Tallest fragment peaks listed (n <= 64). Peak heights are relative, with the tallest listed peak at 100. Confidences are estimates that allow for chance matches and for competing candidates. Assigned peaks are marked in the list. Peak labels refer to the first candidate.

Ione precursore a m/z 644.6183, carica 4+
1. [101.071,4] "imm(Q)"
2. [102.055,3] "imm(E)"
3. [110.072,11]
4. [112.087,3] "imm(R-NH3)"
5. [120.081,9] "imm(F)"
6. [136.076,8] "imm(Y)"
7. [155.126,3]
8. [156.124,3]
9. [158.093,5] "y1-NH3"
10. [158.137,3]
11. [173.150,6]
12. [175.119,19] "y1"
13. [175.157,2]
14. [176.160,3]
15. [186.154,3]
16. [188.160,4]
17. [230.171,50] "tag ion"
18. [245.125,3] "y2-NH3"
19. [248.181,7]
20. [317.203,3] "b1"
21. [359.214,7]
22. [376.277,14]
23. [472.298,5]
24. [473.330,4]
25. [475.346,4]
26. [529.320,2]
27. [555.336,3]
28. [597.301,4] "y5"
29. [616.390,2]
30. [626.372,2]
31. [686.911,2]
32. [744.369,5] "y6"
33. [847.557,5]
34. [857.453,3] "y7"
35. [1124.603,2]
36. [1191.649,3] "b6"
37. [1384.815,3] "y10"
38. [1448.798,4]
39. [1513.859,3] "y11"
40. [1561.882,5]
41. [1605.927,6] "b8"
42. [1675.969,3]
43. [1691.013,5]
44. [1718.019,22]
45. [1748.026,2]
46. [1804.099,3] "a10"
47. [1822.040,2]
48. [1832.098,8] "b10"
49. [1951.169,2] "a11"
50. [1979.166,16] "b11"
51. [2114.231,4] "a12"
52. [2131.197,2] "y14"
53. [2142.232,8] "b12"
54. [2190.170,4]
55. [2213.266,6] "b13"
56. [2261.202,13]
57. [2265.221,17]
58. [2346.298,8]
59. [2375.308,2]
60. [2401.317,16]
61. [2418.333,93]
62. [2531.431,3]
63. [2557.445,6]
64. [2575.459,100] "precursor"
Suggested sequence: [TMT6plex]-SQMK[TMT6plex]EEGK[TMT6plex]LLFYATSR
How sure: near certain
Mass error: -0.3 ppm
Explained intensity: 48%
Organism: Homo sapiens
Measured neutral mass: 2574.444 Da

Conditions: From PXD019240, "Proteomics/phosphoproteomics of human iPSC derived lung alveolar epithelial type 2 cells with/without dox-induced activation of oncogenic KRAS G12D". The sample was taken from Homo sapiens. The proteins were cleaved with trypsin. Spectrometer: Q Exactive HF-X. Fragment peaks have been charge-reduced to 1+ wherever their charge could be determined.